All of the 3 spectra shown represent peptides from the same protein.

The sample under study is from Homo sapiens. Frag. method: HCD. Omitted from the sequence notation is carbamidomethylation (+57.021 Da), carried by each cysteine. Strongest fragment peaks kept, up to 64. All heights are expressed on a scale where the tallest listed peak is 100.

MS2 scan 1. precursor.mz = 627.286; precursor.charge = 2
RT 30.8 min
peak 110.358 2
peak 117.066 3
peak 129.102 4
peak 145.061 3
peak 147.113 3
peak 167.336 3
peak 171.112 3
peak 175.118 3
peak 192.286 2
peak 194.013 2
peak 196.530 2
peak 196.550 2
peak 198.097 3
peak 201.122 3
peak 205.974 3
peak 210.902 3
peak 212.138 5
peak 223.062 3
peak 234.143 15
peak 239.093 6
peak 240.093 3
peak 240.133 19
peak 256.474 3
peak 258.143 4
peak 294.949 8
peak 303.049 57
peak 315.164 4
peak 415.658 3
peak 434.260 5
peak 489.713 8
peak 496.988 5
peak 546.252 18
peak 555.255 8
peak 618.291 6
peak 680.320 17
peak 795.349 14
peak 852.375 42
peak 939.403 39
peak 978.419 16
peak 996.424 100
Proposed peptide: GSLGSGDMDSISK, probability 99%
Peak identities: 117.07 = a_2; 129.10 = y_1-H2O; 145.06 = b_2; 147.11 = y_1; 171.11 = internal LG; 201.12 = internal SL; 234.14 = y_2; 240.13 = b_3-H2O; 258.14 = b_3; 315.16 = b_4; 434.26 = y_4; 489.71 = y_10-H2O²⁺; 546.25 = y_11-H2O²⁺; 555.26 = y_11²⁺; 680.32 = y_6; 795.35 = y_7; 852.38 = y_8; 939.40 = y_9; 978.42 = y_10-H2O; 996.42 = y_10

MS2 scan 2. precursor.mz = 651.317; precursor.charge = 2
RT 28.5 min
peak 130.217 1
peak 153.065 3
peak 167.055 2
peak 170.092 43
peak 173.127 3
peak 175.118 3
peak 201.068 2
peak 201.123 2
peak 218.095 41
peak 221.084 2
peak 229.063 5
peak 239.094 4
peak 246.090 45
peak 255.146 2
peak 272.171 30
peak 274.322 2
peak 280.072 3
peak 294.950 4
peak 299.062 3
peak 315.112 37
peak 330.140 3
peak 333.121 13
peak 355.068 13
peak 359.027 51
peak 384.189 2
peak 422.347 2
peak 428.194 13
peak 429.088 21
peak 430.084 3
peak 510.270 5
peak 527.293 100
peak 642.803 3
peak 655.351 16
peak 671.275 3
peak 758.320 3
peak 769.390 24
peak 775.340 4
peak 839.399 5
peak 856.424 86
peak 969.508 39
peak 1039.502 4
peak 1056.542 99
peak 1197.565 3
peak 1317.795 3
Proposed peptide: NMSLSNQPGTPR, probability 99%
Peak identities: 173.13 = internal SL-CO; 175.12 = y_1; 201.12 = internal SL; 218.10 = a_2; 229.06 = b_2-NH3; 246.09 = b_2; 255.15 = y_2-NH3; 272.17 = y_2; 315.11 = b_3-H2O; 330.14 = internal SNQ; 333.12 = b_3; 384.19 = internal QPGT; 428.19 = b_4-H2O; 510.27 = y_5-NH3; 527.29 = y_5; 642.80 = parent-NH3²⁺; 655.35 = y_6; 769.39 = y_7; 775.34 = b_7; 839.40 = y_8-NH3; 856.42 = y_8; 969.51 = y_9; 1056.54 = y_10

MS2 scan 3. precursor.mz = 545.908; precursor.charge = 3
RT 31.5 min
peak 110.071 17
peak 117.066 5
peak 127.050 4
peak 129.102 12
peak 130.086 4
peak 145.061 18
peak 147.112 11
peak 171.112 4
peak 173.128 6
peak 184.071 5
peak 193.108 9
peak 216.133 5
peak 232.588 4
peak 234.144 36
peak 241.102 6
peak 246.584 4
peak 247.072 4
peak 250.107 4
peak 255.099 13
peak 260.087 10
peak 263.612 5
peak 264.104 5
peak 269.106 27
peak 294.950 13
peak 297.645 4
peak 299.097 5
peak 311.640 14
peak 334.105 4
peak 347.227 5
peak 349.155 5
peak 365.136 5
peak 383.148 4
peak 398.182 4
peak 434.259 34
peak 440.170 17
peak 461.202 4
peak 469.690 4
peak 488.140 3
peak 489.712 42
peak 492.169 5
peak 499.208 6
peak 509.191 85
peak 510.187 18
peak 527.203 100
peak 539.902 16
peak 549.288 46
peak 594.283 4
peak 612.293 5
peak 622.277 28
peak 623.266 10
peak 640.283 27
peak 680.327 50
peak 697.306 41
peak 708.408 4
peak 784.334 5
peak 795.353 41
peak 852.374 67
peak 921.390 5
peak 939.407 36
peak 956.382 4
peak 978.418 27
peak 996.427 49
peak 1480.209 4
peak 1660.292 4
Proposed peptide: HMNGSLGSGDMDSISK, probability 99%
Peak identities: 110.07 = imm. H; 117.07 = internal GS-CO; 127.05 = internal GS-H2O; 129.10 = y_1-H2O; 130.09 = y_1-NH3; 145.06 = internal GS; 147.11 = y_1; 171.11 = internal LG; 216.13 = y_2-H2O; 234.14 = y_2; 247.07 = internal DM; 255.10 = b_5-H2O²⁺; 260.09 = internal SGD; 264.10 = b_5²⁺; 269.11 = b_2; 311.64 = b_6-H2O²⁺; 334.11 = internal MDS; 347.23 = y_3; 349.16 = b_7²⁺; 365.14 = b_3-H2O; 383.15 = b_3; 398.18 = y_7²⁺; 434.26 = y_4; 440.17 = b_4; 461.20 = y_9-H2O²⁺; 469.69 = b_10-H2O²⁺; 489.71 = y_10-H2O²⁺; 499.21 = a_5; 509.19 = b_5-H2O; 527.20 = b_5; 539.90 = parent-H2O³⁺; 549.29 = y_5; 612.29 = a_6; 622.28 = b_6-H2O; 640.28 = b_6; 680.33 = y_6; 697.31 = b_7; 784.33 = b_8; 795.35 = y_7; 852.37 = y_8; 921.39 = y_9-H2O; 939.41 = y_9; 956.38 = b_10; 978.42 = y_10-H2O; 996.43 = y_10

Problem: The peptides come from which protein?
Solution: Single-stranded DNA-binding protein 2 (SSBP2, P81877).

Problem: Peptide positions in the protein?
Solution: HMNGSLGSGDMDSISK (304-319), GSLGSGDMDSISK (307-319), NMSLSNQPGTPR (324-335).

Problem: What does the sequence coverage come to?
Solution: Residue count: 28 covered of 361 total (8%).